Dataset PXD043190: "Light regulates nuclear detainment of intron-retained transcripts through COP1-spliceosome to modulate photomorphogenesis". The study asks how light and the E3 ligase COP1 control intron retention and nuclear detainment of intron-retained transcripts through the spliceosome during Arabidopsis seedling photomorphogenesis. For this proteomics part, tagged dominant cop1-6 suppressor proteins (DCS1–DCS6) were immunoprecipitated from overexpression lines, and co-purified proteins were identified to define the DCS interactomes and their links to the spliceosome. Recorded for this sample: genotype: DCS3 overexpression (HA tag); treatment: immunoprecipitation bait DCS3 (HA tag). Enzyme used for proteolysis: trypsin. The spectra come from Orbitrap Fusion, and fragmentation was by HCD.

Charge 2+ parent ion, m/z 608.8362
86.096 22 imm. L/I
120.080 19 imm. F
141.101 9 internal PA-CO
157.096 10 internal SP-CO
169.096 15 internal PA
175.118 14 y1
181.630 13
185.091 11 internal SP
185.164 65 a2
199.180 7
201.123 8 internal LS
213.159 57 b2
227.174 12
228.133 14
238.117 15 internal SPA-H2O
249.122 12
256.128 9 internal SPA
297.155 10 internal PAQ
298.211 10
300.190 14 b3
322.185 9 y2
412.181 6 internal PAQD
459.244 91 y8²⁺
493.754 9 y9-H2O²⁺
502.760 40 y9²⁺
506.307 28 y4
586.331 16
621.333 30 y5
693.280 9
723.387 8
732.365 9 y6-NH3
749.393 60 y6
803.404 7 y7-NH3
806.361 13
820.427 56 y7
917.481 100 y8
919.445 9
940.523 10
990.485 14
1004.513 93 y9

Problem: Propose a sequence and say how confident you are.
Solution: VLSPAQDALFR (very high, 99%)